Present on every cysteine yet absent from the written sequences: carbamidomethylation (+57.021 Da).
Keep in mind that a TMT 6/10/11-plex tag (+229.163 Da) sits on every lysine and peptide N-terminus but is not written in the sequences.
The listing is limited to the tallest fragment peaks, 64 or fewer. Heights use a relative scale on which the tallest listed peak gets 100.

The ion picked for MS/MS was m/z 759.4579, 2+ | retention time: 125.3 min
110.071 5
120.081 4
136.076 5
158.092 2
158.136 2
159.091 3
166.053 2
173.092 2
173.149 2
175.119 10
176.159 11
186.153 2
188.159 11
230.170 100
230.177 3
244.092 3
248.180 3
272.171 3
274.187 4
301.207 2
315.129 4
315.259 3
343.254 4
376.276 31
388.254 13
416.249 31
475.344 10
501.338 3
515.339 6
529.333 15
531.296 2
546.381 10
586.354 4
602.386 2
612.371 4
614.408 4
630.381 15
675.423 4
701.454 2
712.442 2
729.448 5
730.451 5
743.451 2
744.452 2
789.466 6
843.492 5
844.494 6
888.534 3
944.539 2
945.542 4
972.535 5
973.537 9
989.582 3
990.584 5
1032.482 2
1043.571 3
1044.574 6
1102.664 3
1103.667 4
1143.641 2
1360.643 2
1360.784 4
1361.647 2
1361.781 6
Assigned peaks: 376.276 [y1 +K] | 475.344 [y2 +V] | 546.381 [y3 +A] | 675.423 [y4 +E] | 789.466 [y5 +N] | 888.534 [y6 +V] | 989.582 [y7 +T] | 1102.664 [y8 +L] | 416.249 [b1 +W] | 529.333 [b2 +L] | 630.381 [b3 +T] | 729.448 [b4 +V] | 843.492 [b5 +N] | 972.535 [b6 +E] | 1043.571 [b7 +A] | 612.371 [b3-H2O] | 388.254 [a1] | 501.338 [a2] | 602.386 [a3] | 701.454 [a4] | 944.539 [a6] | 315.129 [internal NEA] | 159.091 [imm W] | 230.170 [whole tag]
Possible sequences:
  WLTVNEAVK, probability 99%
Formula: C65[13C]8H118N14[15N]2O18
Calculated mass: 1516.9019 Da
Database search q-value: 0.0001
Observed mass: 1516.901 Da

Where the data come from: Organism(s): Sus scrofa domesticus. Sample conditions: material: lung tissue; tmt mix: control and hydrogen sulfide inhalation lung samples; fraction: fraction 4. The protease here was trypsin. Instrument = Orbitrap Fusion Lumos; fragmentation = HCD.